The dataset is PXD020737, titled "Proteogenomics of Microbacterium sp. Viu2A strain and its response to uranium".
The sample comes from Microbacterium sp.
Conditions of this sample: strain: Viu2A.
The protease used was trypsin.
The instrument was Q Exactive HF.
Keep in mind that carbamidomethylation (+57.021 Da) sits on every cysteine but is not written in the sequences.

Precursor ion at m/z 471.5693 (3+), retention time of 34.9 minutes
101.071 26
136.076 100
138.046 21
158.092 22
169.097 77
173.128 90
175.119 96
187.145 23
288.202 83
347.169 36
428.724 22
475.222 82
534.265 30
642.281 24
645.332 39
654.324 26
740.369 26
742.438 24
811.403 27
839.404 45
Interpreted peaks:
mz,ion
175.119,y1 +R
347.169,y3 +GD
475.222,y4 +Q
645.332,y6 +AV
534.265,b4
839.404,b7 +YAA
158.092,y1-NH3
101.071,imm. Q
136.076,imm. Y
Assignment: FRTEYAAVQGDR
ID confidence: 0.99
Mods: none; Chemical formula: C61H93N19O20; Error: +1.2 ppm; Bond coverage: 6 of 11; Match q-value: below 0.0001; Protein match: Exodeoxyribonuclease 7 large subunit (xseA, A0A4Y4B819); Protein positions: 210-221; Observed mass: 1411.686 Da